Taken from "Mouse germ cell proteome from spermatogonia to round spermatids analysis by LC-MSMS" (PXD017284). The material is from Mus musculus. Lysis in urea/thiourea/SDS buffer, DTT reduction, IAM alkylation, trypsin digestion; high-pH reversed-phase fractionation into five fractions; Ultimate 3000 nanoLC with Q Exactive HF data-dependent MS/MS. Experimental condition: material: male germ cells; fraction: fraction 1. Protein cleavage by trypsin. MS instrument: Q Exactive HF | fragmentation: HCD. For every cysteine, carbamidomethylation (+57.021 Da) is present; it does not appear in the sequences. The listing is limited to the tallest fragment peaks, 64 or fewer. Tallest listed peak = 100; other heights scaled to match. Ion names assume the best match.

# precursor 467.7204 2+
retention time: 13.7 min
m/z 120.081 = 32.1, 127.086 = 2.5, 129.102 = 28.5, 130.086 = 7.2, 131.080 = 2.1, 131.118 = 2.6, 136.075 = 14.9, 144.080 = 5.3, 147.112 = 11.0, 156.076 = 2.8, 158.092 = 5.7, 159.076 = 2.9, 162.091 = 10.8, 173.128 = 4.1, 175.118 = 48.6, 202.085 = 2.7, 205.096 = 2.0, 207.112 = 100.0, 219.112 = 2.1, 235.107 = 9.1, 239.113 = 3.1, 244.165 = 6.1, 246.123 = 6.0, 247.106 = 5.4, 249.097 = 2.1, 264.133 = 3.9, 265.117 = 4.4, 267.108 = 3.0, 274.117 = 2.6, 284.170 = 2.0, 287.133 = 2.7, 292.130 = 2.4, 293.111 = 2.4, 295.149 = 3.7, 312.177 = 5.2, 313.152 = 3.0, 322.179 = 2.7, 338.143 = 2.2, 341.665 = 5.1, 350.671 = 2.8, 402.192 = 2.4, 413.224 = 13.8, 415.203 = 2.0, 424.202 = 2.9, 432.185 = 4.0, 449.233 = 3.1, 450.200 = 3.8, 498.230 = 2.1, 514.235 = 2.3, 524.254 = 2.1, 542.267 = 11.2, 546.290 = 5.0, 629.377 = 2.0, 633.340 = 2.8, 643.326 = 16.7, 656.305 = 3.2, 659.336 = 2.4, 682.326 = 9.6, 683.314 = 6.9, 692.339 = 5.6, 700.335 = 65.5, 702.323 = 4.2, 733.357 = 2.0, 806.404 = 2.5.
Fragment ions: y1 = 175.12, y2 = 312.18, y3 = 413.22, y4 = 542.27, y6 = 700.34, y6^2 = 350.67, y7^2 = 424.20, b2 = 235.11, b3 = 292.13, y1-NH3 = 158.09, y2-NH3 = 295.15, y4-H2O = 524.25, y5-H2O^2 = 313.15, y6-H2O = 682.33, y6-NH3 = 683.31, y6-H2O^2 = 341.67, y7-H2O^2 = 415.20, b3-H2O = 274.12, a2 = 207.11, a3 = 264.13, int. GT-CO = 131.08, int. GT = 159.08, int. FG = 205.10, int. TH = 239.11, F immonium = 120.08
Peptide call: SFGTETHR
Reliability: 0.99
Molecular formula: C39H59N13O14; Intensity explained: 64%; Cleavages seen: 7 of 7; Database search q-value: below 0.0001; Protein match: Rapamycin-insensitive companion of mTOR (Rictor, Q6QI06); Taxon: Mus musculus; Precursor neutral mass: 933.426 Da